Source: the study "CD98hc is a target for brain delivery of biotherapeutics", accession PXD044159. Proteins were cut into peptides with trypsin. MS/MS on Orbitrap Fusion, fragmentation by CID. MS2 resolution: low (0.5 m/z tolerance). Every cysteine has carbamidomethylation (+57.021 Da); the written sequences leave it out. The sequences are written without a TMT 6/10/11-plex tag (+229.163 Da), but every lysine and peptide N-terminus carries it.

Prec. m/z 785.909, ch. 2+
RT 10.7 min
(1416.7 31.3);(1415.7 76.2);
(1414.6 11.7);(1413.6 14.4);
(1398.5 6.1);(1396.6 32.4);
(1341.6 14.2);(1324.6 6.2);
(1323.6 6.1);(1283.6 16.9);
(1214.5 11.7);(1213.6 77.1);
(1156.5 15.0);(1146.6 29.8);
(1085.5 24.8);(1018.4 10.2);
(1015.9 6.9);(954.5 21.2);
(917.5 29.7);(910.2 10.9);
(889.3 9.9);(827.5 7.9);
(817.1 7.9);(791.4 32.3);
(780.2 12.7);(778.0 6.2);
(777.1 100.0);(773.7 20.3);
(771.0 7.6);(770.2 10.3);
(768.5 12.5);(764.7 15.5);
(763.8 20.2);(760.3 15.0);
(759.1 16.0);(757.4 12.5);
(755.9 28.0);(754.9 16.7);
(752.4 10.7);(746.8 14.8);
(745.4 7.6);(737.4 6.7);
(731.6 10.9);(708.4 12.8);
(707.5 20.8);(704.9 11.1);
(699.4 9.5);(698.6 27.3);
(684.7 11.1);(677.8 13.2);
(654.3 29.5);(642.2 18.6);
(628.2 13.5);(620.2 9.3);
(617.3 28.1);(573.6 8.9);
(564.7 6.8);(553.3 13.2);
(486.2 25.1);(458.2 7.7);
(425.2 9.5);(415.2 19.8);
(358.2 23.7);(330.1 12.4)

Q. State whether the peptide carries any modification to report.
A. Negative.

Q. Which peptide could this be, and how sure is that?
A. QGAMYHTQHLR (99%)

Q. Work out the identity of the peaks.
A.
- 330.1: a1+
- 358.2: b1+
- 415.2: b2+
- 425.2: y3+
- 458.2: a3+
- 486.2: b3+
- 553.3: y4+
- 564.7: b8-H2O++
- 617.3: b4+
- 642.2: b9++
- 654.3: y5+
- 777.1: parent-H2O++
- 780.2: b5+
- 791.4: y6+
- 917.5: b6+
- 954.5: y7+
- 1018.4: b7+
- 1085.5: y8+
- 1146.6: b8+
- 1156.5: y9+
- 1213.6: y10+
- 1214.5: y10+ iso1
- 1283.6: b9+
- 1396.6: b10+